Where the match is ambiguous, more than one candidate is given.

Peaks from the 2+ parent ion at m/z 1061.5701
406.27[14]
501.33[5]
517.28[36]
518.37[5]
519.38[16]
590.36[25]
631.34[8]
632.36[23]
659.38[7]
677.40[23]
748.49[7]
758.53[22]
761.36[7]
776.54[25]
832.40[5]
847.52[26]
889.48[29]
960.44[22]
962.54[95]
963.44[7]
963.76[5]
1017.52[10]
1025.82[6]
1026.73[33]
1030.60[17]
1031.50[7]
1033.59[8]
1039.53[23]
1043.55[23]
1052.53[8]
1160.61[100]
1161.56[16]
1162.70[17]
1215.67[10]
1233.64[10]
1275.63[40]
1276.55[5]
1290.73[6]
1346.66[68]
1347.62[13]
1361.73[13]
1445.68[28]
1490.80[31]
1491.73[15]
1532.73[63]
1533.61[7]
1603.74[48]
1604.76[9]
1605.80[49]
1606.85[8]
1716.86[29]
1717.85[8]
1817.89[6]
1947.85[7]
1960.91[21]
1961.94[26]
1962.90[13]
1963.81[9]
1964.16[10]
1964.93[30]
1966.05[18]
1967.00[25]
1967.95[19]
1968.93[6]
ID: [TMTpro]-TLASVADVTAGAEDQTLR
Posterior probability: 99%
Chemical formula: C83[13C]7H153N23[15N]2O33
Bonds covered: 13 of 17
Protein: Lysine--tRNA ligase (lysS, A0A291QD73)
Position in protein: 423-440
Species: Streptomyces formicae
Assigned peaks: 406.27 is b1+, 501.33 is b2-H2O+, 517.28 is y4+, 518.37 is y4+ isotope, 519.38 is b2+, 590.36 is b3+, 632.36 is y5+, 659.38 is b4-H2O+, 677.40 is b4+, 748.49 is a5+, 758.53 is b5-H2O+, 761.36 is y6+, 776.54 is b5+, 832.40 is y7+, 847.52 is b6+, 889.48 is y8+, 960.44 is y9+, 962.54 is b7+, 963.44 is b7+ isotope, 1033.59 is a8+, 1043.55 is b8-H2O+, 1052.53 is p-H2O++, 1160.61 is y11+, 1161.56 is y11+ isotope, 1162.70 is b9+, 1215.67 is b10-H2O+, 1233.64 is b10+, 1275.63 is y12+, 1276.55 is y12+ isotope, 1290.73 is b11+, 1346.66 is y13+, 1347.62 is y13+ isotope, 1361.73 is b12+, 1445.68 is y14+, 1490.80 is b13+, 1491.73 is b13+ isotope, 1532.73 is y15+, 1533.61 is y15+ isotope, 1603.74 is y16+, 1604.76 is y16+ isotope, 1605.80 is b14+, 1606.85 is b14+ isotope, 1716.86 is y17+, 1717.85 is y17+ isotope, 1817.89 is b16-NH3+

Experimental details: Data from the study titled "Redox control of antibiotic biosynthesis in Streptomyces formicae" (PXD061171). Sample from Streptomyces formicae. Conditions of this sample: material: whole-cell biomass; medium: SFM agar; time: 5 days growth. Digest: trypsin. Precursors were fragmented using CID; instrument: Orbitrap Eclipse. Fragments were measured at unit resolution, so match them within 0.5 m/z.